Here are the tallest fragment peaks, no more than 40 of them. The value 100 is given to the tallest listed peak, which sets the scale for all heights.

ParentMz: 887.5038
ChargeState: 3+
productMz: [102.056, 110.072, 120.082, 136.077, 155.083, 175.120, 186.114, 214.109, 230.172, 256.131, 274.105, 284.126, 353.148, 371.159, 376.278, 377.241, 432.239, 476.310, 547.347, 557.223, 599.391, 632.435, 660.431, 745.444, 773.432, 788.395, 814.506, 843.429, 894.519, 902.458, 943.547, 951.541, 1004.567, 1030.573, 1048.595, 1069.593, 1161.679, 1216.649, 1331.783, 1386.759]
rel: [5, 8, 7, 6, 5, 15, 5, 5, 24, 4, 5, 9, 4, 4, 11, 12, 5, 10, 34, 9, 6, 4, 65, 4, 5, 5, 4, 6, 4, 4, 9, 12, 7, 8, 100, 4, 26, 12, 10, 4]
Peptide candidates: {"[TMT6plex]-FVALPGESGELGILPGH[Carbamidomethyl]TPLITR": 0.75}
Peak identities:
1048.595,y9
660.431,b4
547.347,b3
1161.679,y10
230.172,intact tag
175.120,y1
1216.649,b10
377.241,b1
951.541,y8
1331.783,y12
476.310,b2
557.223,int PGESGE
284.126,int PGE
943.547,b7
110.072,H immonium
1030.573,b8
120.082,F immonium
599.391,y5
274.105,int GES
102.056,E immonium
155.083,int PG
1386.759,b12
814.506,b6
1069.593,b9-H2O
632.435,a4
894.519,y7
371.159,int PGES

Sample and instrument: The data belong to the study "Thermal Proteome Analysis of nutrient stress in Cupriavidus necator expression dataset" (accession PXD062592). The biological source of the sample is Cupriavidus necator H16. Experimental condition: strain: H16; material: cells. Proteins were digested with trypsin. Data were collected on Q Exactive. Charge deconvolution was applied to those fragments whose charge was readable.